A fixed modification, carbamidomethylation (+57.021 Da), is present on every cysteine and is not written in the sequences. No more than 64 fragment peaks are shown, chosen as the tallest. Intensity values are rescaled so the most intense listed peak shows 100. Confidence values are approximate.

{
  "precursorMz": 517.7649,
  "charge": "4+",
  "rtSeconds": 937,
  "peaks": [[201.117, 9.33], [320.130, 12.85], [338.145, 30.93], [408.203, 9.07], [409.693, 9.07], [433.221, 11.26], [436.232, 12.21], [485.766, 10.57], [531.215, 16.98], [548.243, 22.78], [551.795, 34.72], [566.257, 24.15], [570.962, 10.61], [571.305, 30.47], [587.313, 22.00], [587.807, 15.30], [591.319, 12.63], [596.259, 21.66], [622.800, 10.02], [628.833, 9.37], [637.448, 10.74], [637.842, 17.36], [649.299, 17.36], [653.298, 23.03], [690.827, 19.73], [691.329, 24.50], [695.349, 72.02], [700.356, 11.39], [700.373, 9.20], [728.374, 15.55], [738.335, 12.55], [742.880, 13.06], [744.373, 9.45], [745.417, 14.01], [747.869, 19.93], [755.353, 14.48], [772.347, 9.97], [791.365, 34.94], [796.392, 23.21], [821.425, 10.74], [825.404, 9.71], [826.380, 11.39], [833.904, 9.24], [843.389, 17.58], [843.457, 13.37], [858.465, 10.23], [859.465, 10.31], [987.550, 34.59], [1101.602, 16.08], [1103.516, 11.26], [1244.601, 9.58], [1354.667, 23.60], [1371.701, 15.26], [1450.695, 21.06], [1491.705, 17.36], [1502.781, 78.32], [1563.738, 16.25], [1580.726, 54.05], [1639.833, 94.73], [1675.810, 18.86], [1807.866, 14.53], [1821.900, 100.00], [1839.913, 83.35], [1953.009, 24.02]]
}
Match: DLEAHIDTAN(deam)KNREEAIK
Probability correct: 95%
Formula: C86H142N26O33
Calculated mass: 2067.0233 Da
Mass error: +3.5 ppm
Explained intensity: 54%
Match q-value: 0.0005
Measured neutral mass: 2067.030 Da
Residues the ladder does not order: R13-K18
Annotated peaks:
int(EAH) 338.145
y8-NH3++ 485.766
b5-H2O 548.243
y9++ 551.795
b5 566.257
y15+++ 570.962
y5-H2O 571.305
y10++ 587.313
y11-H2O++ 628.833
y11++ 637.842
b12-H2O++ 653.298
y12++ 695.349
y13-H2O++ 742.880
y6 745.417
y7 859.465
y8 987.550
y12-H2O 1371.701
y13 1502.781
y14 1639.833
y16-H2O 1821.900
y16 1839.913
y17 1953.009

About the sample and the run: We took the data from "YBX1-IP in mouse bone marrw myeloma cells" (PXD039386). This one is from Mus musculus. Cell lysis, YBX1 immunoprecipitation, SDS-PAGE, in-gel reduction (DTT), alkylation (iodoacetamide) and trypsin digestion, peptide extraction with acetonitrile/formic acid; LC-MS/MS on Q Exactive HF. Sample details: material: bone marrow myeloma cells; treatment: immunoprecipitation with anti-YBX1 antibody; extract: YBX1 immunoprecipitate, in-gel trypsin digest. The enzyme used for digestion was trypsin. Setup: Q Exactive HF, CID.